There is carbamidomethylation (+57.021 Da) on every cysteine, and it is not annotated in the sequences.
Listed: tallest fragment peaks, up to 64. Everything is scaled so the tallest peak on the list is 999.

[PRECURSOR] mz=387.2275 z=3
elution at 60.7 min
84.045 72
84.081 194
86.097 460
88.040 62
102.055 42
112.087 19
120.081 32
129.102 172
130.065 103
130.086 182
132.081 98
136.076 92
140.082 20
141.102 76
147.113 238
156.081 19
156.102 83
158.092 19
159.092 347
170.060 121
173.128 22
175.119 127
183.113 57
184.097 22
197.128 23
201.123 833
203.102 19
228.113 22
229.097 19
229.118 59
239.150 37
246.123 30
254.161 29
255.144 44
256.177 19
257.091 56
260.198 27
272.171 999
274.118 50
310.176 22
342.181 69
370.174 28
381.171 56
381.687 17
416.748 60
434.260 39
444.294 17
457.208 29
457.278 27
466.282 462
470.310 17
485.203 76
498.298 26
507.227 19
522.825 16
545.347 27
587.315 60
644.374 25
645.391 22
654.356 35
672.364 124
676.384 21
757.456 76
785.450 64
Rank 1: DIVRLESSIK, secure
Modifications: none
Precursor error: -0.1 ppm
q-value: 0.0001
Protein match: Syntaxin-3 (Stx3, Q64704)
Residues: 200-209
Organism: Mus musculus
Neutral mass: 1158.661 Da
Stretches of unproven order: L5-E6
Assignments: 147.113 y1 | 260.198 y2 | 434.260 y4 | 676.384 y6 | 416.748 y7++ | 466.282 y8++ | 522.825 y9++ | 229.118 b2 | 129.102 y1-H2O | 130.086 y1-NH3 | 457.278 y8-H2O++ | 310.176 b3-H2O | 88.040 a1 | 201.123 a2 | 84.045 immonium E-H2O | 84.081 immonium K-NH3 | 86.097 immonium L/I | 102.055 immonium E | 112.087 immonium R-NH3

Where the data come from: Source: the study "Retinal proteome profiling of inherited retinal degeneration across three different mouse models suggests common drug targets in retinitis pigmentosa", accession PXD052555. The sample was prepared from Mus musculus. Experimental condition: material: retina; genotype: wild type; health: healthy; time: postnatal day 38; setting: dark rearing to postnatal day 28, then cyclic light rearing for 9 days; sex: female. Peptides were generated by digestion with trypsin. Recorded with HCD fragmentation (instrument: Q Exactive).